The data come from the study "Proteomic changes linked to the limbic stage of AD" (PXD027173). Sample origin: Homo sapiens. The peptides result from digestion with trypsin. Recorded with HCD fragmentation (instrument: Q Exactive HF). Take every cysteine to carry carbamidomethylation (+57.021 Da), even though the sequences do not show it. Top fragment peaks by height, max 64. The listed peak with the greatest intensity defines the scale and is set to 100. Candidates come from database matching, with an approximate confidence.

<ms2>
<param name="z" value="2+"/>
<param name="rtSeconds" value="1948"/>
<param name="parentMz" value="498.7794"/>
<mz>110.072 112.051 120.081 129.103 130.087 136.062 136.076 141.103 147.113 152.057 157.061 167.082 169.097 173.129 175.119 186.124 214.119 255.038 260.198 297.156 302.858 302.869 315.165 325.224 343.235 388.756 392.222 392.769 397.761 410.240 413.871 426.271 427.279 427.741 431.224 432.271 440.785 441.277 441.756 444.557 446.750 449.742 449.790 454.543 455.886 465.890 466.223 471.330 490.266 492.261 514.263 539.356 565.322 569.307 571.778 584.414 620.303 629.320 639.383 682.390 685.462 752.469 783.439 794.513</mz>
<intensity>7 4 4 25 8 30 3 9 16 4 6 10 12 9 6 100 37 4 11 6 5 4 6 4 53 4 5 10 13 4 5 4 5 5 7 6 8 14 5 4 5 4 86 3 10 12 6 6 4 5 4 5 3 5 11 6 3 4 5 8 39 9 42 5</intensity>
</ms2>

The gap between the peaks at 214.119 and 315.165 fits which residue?
Subtraction gives 101.046, which matches the residue mass of threonine (T) (101.048).

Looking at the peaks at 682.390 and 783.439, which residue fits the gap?
The two peaks differ by 101.049; this matches threonine (T), residue mass 101.048.

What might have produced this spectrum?
NVTLKT[Phospho]IK (confidence 0.99)

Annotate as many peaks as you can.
[(129.103, "y1-H2O"), (130.087, "y1-NH3"), (147.113, "y1"), (186.124, "a2"), (214.119, "b2"), (260.198, "y2"), (297.156, "b3-H2O"), (315.165, "b3"), (343.235, "y3-H3PO4"), (392.222, "y6²⁺"), (392.769, "y7-H3PO4²⁺"), (410.240, "b4-H2O"), (441.756, "y7²⁺"), (449.790, "prec-H3PO4²⁺"), (471.330, "y4-H3PO4"), (490.266, "prec-NH3²⁺"), (569.307, "y4"), (584.414, "y5-H3PO4"), (639.383, "b6-H3PO4"), (682.390, "y5"), (685.462, "y6-H3PO4"), (752.469, "b7-H3PO4"), (783.439, "y6")]

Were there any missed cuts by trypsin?
n = 1; after K5.

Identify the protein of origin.
Nucleosome assembly protein 1-like 1 (NAP1L1, P55209), residues 267 to 274; the same sequence is also encoded elsewhere (other genes: 1).

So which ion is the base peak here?
m/z 186.124 is a2: the first 2 residues (NV), charge 1+, minus CO.